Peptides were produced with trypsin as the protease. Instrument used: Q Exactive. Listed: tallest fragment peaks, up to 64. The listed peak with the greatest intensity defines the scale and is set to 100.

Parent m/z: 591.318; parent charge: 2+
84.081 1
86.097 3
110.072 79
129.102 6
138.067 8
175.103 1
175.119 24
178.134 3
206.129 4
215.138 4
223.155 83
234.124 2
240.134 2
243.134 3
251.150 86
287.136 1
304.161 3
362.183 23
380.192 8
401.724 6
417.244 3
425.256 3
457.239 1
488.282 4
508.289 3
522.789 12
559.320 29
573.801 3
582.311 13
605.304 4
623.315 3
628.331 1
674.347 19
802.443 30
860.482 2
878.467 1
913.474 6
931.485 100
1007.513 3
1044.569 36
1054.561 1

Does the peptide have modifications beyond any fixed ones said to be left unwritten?
The answer is no.

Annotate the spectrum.
y1 +R at 175.119 | y2 +E at 304.161 | y3 +L at 417.244 | y4 +A at 488.282 | y5 +A at 559.320 | y6 +D at 674.347 | y7 +K at 802.443 | y7 2+ at 401.724 | y8 +E at 931.485 | y9 +L at 1044.569 | y9 2+ at 522.789 | b2 +HL at 251.150 | b3 +E at 380.192 | b4 +K at 508.289 | b5 +D at 623.315 | b8 +AAL at 878.467 | b9 +E at 1007.513 | y2-NH3 at 287.136 | y8-H2O at 913.474 | y8-H2O 2+ at 457.239 | b3-H2O at 362.183 | b5-H2O at 605.304 | a2 at 223.155 | precursor-H2O 2+ at 582.311 | internal-LE-CO at 215.138 | internal-LE at 243.134 | imm(K-NH3) at 84.081 | imm(L/I) at 86.097 | imm(H) at 110.072

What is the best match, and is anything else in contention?
HLEKDAALER, near certain

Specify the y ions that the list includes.
y1, y2, y3, y4, y5, y6, y7, y8 and y9.

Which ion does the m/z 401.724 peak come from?
m/z 401.724 represents y7 2+, namely the last 7 residues (KDAALER), charge 2+.

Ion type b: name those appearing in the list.
b2, b3, b4, b5, b8 and b9.

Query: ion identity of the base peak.
m/z 931.485: y8, the last 8 residues (EKDAALER), charge 1+.